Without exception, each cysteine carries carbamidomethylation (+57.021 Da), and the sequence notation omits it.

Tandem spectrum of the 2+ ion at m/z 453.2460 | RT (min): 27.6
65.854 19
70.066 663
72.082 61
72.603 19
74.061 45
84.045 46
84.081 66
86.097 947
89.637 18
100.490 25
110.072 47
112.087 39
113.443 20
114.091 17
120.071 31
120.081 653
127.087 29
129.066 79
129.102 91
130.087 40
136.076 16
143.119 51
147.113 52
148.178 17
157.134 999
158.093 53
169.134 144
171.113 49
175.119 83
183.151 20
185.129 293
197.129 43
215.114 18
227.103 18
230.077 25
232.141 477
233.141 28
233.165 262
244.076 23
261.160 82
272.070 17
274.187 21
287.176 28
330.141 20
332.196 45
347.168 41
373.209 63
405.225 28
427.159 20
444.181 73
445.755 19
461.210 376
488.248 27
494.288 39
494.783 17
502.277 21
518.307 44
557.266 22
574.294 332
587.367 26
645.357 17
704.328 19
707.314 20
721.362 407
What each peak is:
| m/z | ion |
|---|---|
| 157.13 | a2+ |
| 86.10 | imm(L/I) |
| 120.08 | imm(F) |
| 232.14 | y2+ |
| 721.36 | y6+ |
| 461.21 | y4+ |
| 574.29 | y5+ |
| 185.13 | b2+ |
| 233.17 | internal IF-CO |
| 175.12 | y1+ |
| 261.16 | internal IF |
| 444.18 | y4-NH3+ |
| 158.09 | y1-NH3+ |
| 332.20 | b3+ |
| 347.17 | y3+ |
| 112.09 | imm(R-NH3) |
| 230.08 | internal ND |
| 557.27 | y5-NH3+ |
| 330.14 | y3-NH3+ |
| 215.11 | y2-NH3+ |
Potential peptides:
  AIFLNDGR (prob. 99%)
Mods: none
Error: +0.9 ppm
Share of listed intensity explained: 70%
Bond coverage: 6 of 7
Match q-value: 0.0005
Neutral mass: 904.477 Da
Residues whose order the peaks leave open: A1-I2

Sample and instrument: Sample origin: Trichuris suis. Protein digestion was performed with trypsin. MS/MS acquired on Q Exactive.